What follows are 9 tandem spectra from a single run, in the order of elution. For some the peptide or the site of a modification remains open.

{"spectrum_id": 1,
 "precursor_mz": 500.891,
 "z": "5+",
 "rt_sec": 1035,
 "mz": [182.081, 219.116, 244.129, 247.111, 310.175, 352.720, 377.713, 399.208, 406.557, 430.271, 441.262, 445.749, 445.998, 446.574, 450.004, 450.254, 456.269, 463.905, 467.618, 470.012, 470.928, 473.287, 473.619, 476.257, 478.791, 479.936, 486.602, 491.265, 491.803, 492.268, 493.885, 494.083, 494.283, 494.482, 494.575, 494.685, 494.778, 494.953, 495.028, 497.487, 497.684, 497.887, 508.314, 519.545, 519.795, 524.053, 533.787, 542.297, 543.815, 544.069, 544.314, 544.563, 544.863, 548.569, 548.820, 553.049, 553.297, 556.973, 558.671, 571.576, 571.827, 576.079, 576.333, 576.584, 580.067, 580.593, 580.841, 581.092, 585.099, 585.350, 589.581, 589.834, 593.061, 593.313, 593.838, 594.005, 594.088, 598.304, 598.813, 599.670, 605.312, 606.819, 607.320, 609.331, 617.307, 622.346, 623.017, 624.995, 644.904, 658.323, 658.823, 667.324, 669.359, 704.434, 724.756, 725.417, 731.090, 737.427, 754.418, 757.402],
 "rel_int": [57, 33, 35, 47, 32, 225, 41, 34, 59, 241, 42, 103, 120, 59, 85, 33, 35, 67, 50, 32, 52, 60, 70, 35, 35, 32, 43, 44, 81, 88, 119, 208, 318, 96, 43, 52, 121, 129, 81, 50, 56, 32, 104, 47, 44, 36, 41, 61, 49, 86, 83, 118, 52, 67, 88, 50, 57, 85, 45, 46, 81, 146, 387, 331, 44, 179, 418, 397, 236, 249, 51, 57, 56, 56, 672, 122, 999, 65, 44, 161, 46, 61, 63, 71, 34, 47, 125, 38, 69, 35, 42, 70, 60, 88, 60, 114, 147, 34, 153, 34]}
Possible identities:
  KAEAAAREAGKEAEKKKPVVVKY, 0.99
Mods: none; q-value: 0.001; Protein's organism: Chlamydomonas reinhardtii; Precursor neutral mass: 2499.419 Da; Residues the ladder does not order: K1-E3, R7-E8, A9-K11, A13-E14, P18-V19
Peak annotations: 182.081 (y1); 310.175 (y2); 508.314 (y4); 704.434 (y6); 352.720 (y6(2+)); 544.863 (y9(2+)); 644.904 (y11(2+)); 430.271 (y11(3+)); 473.287 (y12(3+)); 558.671 (y15(3+)); 724.756 (y20(3+)); 542.297 (b6); 606.819 (b12(2+)); 556.973 (b16(3+)); 599.670 (b17(3+)); 731.090 (b21(3+)); 533.787 (b11-NH3(2+)); 598.304 (b12-NH3(2+)); 497.487 (parent-NH3(5+)); 473.619 (y12(3+) isotope); 497.684 (parent-NH3(5+) isotope); 497.887 (parent-NH3(5+) 2nd isotope); 607.320 (b12(2+) isotope)

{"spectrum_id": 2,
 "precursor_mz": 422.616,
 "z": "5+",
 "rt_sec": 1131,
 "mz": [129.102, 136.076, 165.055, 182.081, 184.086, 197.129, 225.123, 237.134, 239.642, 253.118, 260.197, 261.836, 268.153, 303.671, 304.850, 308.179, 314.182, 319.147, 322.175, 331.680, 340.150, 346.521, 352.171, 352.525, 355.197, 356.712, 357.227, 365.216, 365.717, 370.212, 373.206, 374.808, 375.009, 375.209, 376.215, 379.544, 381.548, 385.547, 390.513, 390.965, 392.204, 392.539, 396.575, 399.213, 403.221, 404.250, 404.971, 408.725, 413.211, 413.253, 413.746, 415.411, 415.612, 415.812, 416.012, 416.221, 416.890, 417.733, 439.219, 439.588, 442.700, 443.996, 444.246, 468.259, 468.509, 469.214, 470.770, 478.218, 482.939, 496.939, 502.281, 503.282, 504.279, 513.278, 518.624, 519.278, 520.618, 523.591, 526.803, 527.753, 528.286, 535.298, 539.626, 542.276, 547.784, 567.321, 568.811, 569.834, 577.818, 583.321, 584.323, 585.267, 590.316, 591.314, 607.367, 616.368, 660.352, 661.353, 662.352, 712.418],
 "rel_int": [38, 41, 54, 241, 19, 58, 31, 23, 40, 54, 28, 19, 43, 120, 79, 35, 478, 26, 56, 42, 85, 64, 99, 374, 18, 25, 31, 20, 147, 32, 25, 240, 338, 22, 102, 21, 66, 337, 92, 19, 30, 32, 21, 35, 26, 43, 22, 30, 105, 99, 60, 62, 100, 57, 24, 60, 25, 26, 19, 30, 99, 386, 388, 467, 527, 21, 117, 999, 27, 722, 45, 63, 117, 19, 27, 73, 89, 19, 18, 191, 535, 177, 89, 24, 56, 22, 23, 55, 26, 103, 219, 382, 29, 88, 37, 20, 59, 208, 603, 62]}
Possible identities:
  SKRRVSPEDVAKC[Carbamidomethyl]EERY, 0.90
Mods: carbamidomethylation on C13; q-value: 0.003; Protein's organism: Chlamydomonas reinhardtii; Precursor neutral mass: 2108.044 Da; Residues the ladder does not order: S1-E8, K12-R16
Peak annotations: 182.081 (y1); 442.700 (y6(2+)); 478.218 (y7(2+)); 319.147 (y7(3+)); 527.753 (y8(2+)); 352.171 (y8(3+)); 585.267 (y9(2+)); 390.513 (y9(3+)); 470.770 (b8(2+)); 314.182 (b8(3+)); 528.286 (b9(2+)); 352.525 (b9(3+)); 577.818 (b10(2+)); 385.547 (b10(3+)); 469.214 (y7-H2O(2+)); 519.278 (b9-H2O(2+)); 568.811 (b10-H2O(2+)); 136.076 (immonium Y)

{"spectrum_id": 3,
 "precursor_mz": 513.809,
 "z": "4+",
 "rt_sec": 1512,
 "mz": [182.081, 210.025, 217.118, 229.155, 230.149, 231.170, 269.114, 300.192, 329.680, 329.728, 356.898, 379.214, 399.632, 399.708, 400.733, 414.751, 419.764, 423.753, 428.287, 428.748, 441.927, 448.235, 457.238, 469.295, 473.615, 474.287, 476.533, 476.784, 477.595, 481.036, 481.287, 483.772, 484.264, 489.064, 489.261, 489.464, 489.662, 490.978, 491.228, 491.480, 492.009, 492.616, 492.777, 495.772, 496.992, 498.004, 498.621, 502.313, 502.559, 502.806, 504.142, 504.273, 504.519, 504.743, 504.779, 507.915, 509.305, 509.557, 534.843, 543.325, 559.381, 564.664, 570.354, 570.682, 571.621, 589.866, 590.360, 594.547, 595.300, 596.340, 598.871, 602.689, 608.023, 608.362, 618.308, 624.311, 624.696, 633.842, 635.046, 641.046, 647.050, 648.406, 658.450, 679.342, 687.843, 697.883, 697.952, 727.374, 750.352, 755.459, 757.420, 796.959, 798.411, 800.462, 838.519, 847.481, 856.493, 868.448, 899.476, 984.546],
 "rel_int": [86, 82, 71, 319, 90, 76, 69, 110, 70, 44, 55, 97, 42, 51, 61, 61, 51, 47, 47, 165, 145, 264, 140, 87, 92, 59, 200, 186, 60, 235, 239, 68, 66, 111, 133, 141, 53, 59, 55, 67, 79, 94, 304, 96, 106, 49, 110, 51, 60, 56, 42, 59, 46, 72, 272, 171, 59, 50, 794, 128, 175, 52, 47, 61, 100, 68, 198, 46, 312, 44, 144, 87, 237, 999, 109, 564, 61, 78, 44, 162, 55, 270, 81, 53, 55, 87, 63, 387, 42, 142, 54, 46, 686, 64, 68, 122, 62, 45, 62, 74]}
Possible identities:
  TKNAKDVVQPGQKVTVKVL, 0.99
Mods: none; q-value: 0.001; Precursor neutral mass: 2051.207 Da; Residues the ladder does not order: T1-K2, A4-K5, P10-Q12, T15-V16
Peak annotations: 231.170 (y2); 559.381 (y5); 658.450 (y6); 329.728 (y6(2+)); 534.843 (y10(2+)); 356.898 (y10(3+)); 598.871 (y11(2+)); 648.406 (y12(2+)); 755.459 (y14(2+)); 570.354 (y16(3+)); 608.362 (y17(3+)); 230.149 (b2); 543.325 (b5); 329.680 (b6(2+)); 757.420 (b7); 379.214 (b7(2+)); 856.493 (b8); 428.748 (b8(2+)); 984.546 (b9); 492.777 (b9(2+)); 633.842 (b12(2+)); 498.621 (b14(3+)); 847.481 (b16(2+)); 608.023 (b17(3+)); 641.046 (b18(3+)); 589.866 (y11-H2O(2+)); 590.360 (y11-NH3(2+)); 483.772 (b9-H2O(2+)); 484.264 (b9-NH3(2+)); 509.305 (parent-H2O(4+)); 509.557 (parent-NH3(4+)); 300.192 (int(VTV)); 428.287 (int(KVTV))

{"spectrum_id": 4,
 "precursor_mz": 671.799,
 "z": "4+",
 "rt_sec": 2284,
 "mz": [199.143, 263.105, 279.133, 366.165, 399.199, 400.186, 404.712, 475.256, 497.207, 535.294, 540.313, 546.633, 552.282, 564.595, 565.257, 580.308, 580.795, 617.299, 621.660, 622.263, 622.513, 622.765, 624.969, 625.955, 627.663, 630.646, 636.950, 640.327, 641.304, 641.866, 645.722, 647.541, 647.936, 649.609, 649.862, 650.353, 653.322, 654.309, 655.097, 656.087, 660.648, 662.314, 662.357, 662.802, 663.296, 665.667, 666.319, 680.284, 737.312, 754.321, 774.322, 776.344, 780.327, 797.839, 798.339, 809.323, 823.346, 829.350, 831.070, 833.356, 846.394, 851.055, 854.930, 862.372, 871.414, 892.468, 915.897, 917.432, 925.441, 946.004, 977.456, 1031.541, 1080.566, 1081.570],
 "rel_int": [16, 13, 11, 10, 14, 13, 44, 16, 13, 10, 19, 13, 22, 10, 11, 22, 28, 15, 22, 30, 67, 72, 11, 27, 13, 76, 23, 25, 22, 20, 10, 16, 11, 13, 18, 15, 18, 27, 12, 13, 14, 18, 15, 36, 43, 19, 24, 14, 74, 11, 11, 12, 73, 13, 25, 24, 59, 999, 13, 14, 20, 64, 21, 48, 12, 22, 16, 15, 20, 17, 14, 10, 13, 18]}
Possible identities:
  VVFEGEDDKASGRPGM[Oxidation]PSEDM[Oxidation]GRW, 0.98
Mods: oxidation on M16 and oxidation on M21; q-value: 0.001; Protein's organism: Chlamydomonas reinhardtii; Precursor neutral mass: 2683.167 Da; Residues the ladder does not order: G5-D7, D8-K9, G12-M16, P17-S18, M21-W24
Peak annotations: 565.257 (y4); 680.284 (y5); 809.323 (y6); 497.207 (y8(2+)); 754.321 (y13(2+)); 797.839 (y14(2+)); 833.356 (y15(2+)); 636.950 (y17(3+)); 737.312 (y20(3+)); 780.327 (y21(3+)); 829.350 (y22(3+)); 622.263 (y22(4+)); 862.372 (y23(3+)); 199.143 (b2); 475.256 (b4); 776.344 (b7); 846.394 (b16(2+)); 564.595 (b16(3+)); 625.955 (b18(3+)); 622.513 (y22(4+) isotope); 622.765 (y22(4+) 2nd isotope); 798.339 (y14(2+) isotope)

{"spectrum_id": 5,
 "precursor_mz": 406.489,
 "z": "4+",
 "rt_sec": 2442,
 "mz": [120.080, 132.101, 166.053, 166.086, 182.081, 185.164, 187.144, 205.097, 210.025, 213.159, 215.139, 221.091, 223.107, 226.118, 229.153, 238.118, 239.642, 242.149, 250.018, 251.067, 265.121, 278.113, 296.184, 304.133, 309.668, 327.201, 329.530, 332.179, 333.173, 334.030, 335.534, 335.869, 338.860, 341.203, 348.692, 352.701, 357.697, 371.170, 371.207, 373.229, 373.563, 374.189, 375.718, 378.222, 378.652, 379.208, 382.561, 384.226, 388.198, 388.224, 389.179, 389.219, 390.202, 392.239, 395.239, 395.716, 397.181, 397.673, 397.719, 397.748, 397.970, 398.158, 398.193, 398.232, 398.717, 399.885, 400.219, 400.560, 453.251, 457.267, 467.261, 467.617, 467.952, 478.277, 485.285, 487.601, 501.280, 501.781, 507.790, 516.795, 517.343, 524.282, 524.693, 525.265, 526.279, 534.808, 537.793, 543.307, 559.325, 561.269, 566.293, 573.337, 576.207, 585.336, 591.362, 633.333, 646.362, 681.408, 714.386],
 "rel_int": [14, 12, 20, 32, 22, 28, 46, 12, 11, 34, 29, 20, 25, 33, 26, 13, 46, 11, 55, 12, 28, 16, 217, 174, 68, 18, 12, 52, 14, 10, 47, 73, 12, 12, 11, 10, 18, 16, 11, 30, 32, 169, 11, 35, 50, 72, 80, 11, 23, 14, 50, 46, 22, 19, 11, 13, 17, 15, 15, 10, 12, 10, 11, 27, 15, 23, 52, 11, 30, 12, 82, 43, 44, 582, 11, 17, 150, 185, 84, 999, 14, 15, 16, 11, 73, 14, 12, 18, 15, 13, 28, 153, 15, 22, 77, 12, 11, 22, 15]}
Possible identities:
  LEKNIHPTVIVRGF, 0.90
Mods: none; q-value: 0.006; Protein's organism: Chlamydomonas reinhardtii; Precursor neutral mass: 1621.927 Da; Residues the ladder does not order: L1-T8
Peak annotations: 166.086 (y1); 223.107 (y2); 379.208 (y3); 478.277 (y4); 239.642 (y4(2+)); 591.362 (y5); 296.184 (y5(2+)); 467.261 (b8(2+)); 516.795 (b9(2+)); 573.337 (b10(2+)); 382.561 (b10(3+)); 467.617 (b12(3+)); 205.097 (y2-H2O); 507.790 (b9-H2O(2+)); 215.139 (a2); 185.164 (int(VI-CO)); 213.159 (int(VI)); 120.080 (immonium F); 467.952 (b12(3+) isotope)

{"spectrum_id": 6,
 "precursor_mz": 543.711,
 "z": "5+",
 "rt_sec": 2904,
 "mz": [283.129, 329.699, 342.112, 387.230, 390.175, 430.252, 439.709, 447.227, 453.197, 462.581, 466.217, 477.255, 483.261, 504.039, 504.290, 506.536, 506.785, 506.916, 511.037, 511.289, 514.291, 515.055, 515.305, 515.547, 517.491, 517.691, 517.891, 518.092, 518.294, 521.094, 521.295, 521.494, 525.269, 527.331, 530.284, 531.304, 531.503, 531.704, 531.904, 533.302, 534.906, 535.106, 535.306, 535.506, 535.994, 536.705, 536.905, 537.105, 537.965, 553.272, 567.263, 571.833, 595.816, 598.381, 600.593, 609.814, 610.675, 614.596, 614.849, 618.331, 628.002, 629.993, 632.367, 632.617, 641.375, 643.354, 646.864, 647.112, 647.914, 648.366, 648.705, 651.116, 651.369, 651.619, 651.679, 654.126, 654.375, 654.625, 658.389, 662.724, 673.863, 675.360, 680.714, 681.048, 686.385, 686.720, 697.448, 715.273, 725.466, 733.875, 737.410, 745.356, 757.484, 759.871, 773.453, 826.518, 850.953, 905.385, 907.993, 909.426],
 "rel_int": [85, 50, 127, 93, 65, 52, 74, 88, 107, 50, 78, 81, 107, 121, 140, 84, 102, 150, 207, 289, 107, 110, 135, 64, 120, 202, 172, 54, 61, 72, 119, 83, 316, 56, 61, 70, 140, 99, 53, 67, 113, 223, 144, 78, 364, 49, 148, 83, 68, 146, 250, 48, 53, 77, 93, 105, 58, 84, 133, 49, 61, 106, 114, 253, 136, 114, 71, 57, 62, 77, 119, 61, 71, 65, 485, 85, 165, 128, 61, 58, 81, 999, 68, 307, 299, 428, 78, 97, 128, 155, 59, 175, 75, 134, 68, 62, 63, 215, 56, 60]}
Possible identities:
  TSKNVKNLEKVC[Carbamidomethyl]ADLIKGAKEKQL, 0.90
Mods: carbamidomethylation on C12; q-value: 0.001; Protein's organism: Chlamydomonas reinhardtii; Precursor neutral mass: 2713.519 Da; Residues the ladder does not order: T1-K6, E9-K10, C12-L15, I16-K17, G18-L24
Peak annotations: 773.453 (y7); 387.230 (y7(2+)); 737.410 (y13(2+)); 610.675 (y16(3+)); 648.366 (y17(3+)); 686.385 (y18(3+)); 658.389 (b6); 329.699 (b6(2+)); 571.833 (b10(2+)); 850.953 (b15(2+)); 648.705 (y17(3+) isotope); 686.720 (y18(3+) isotope)

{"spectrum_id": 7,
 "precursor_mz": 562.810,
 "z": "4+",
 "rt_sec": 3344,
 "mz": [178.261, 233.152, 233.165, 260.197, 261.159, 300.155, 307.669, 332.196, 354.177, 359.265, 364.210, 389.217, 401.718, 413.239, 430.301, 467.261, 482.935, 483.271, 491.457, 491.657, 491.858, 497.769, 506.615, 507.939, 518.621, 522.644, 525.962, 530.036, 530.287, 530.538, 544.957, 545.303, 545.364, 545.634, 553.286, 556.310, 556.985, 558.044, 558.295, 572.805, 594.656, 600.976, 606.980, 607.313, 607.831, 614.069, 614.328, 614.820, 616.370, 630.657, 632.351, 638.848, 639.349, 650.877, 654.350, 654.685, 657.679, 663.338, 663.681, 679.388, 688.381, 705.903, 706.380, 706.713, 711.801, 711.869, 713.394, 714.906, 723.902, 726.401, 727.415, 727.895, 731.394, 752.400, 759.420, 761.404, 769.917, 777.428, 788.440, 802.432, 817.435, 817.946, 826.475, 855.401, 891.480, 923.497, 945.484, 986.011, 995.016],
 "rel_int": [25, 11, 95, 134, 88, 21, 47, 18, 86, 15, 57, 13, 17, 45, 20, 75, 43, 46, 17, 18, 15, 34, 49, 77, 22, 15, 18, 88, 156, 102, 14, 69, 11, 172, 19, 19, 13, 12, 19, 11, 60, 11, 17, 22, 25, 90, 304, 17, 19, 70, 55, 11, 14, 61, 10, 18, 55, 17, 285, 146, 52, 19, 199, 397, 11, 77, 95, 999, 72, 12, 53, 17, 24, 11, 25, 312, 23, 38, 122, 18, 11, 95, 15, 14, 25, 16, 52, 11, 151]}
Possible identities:
  KYSGLVNAKTVDVAADGEAVKL, 0.90
Mods: none; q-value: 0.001; Protein's organism: Chlamydomonas reinhardtii; Precursor neutral mass: 2247.211 Da; Residues the ladder does not order: K1-D12, G17-E18
Peak annotations: 260.197 (y2); 359.265 (y3); 430.301 (y4); 616.370 (y6); 731.394 (y7); 802.432 (y8); 401.718 (y8(2+)); 638.848 (b12(2+)); 688.381 (b13(2+)); 723.902 (b14(2+)); 482.935 (b14(3+)); 759.420 (b15(2+)); 506.615 (b15(3+)); 544.957 (b16(3+)); 606.980 (b18(3+)); 945.484 (b19(2+)); 630.657 (b19(3+)); 995.016 (b20(2+)); 663.681 (b20(3+)); 706.380 (b21(3+)); 986.011 (b20-H2O(2+)); 300.155 (int(EAV)); 483.271 (b14(3+) isotope); 607.313 (b18(3+) isotope); 639.349 (b12(2+) isotope); 706.713 (b21(3+) isotope)

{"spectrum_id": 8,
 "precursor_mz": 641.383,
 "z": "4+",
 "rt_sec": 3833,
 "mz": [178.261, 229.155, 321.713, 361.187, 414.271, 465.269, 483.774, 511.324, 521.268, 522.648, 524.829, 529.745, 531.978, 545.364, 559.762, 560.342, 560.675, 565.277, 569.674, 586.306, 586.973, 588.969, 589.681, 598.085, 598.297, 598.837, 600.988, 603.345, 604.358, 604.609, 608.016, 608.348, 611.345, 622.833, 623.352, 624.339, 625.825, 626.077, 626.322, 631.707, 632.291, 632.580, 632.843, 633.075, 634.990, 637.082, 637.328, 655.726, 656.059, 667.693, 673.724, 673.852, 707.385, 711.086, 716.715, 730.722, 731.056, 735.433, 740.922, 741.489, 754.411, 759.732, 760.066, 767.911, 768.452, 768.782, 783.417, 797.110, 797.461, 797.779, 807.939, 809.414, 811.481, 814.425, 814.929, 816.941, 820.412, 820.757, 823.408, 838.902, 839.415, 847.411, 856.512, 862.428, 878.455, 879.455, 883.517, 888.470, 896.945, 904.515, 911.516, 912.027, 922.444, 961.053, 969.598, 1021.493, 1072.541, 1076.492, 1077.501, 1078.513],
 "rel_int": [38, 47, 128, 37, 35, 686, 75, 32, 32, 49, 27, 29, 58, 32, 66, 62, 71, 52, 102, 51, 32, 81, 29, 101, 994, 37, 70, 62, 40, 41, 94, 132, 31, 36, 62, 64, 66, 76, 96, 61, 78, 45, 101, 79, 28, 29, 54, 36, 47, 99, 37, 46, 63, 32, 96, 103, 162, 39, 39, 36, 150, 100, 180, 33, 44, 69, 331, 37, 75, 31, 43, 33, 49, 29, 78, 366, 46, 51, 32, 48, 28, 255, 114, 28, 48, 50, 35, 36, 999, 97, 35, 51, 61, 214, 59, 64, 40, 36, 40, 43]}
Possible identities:
  IAVKGEAKPTDKEIIIDVPLATKL, 0.90
Mods: none; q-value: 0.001; Protein's organism: Chlamydomonas reinhardtii; Precursor neutral mass: 2561.503 Da; Residues the ladder does not order: I1-E6, A7-K8, P9-I14, A21-T22, K23-L24
Peak annotations: 545.364 (y5); 321.713 (y6(2+)); 741.489 (y7); 856.512 (y8); 969.598 (y9); 883.517 (y16(2+)); 655.726 (y18(3+)); 740.922 (b14(2+)); 797.461 (b15(2+)); 531.978 (b15(3+)); 569.674 (b16(3+)); 911.516 (b17(2+)); 608.016 (b17(3+)); 961.053 (b18(2+)); 711.086 (b20(3+)); 768.452 (b22(3+)); 414.271 (y4-H2O); 611.345 (b12-NH3(2+)); 608.348 (b17(3+) isotope); 656.059 (y18(3+) isotope); 768.782 (b22(3+) isotope)

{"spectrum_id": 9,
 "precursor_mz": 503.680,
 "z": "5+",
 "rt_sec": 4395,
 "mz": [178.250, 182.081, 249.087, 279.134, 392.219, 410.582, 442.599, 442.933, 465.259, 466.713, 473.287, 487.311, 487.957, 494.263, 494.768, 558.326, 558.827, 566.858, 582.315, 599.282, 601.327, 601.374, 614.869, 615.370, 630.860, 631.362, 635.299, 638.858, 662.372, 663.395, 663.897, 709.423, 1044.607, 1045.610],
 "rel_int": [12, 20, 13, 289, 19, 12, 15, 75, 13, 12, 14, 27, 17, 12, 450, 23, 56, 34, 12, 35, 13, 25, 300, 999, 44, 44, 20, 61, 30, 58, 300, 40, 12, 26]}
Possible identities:
  INC[Carbamidomethyl]HATSTLVGDIAEVKAIKKVF, 0.60
Precursor neutral mass: 2513.364 Da
Peak annotations: 566.858 (y10(2+)); 709.423 (y13(2+)); 473.287 (y13(3+)); 635.299 (b12(2+))

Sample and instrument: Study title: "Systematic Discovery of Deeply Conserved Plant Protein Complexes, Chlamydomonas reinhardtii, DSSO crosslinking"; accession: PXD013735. Origin (species): Chlamydomonas reinhardtii. Co-fractionation and crosslinking mass spectrometry to discover conserved protein complexes in Chlamydomonas reinhardtii. A native cell extract was separated by size exclusion chromatography. Each fraction was crosslinked with DSSO and digested with trypsin or chymotrypsin, and each digest was run twice. Native lysate fractionated on BioSep SEC-s-4000; fractions crosslinked with 0.5 mM DSSO for 1 h, ultrafiltered, reduced/alkylated, digested with trypsin or chymotrypsin, C18 desalted; Orbitrap Fusion Lumos, 135 min data-dependent MS2 (CID) and MS3 (HCD) crosslink method. Experimental condition: run type: fraction series; strain: UTEX 90; material: whole-cell native extract; treatment: DSSO crosslinking (0.5 mM, 1 hour); extract: size exclusion chromatography fraction of native extract; fraction: SEC fraction 14. Proteins were digested with chymotrypsin. Fragmentation: CID; instrument: Orbitrap Fusion Lumos.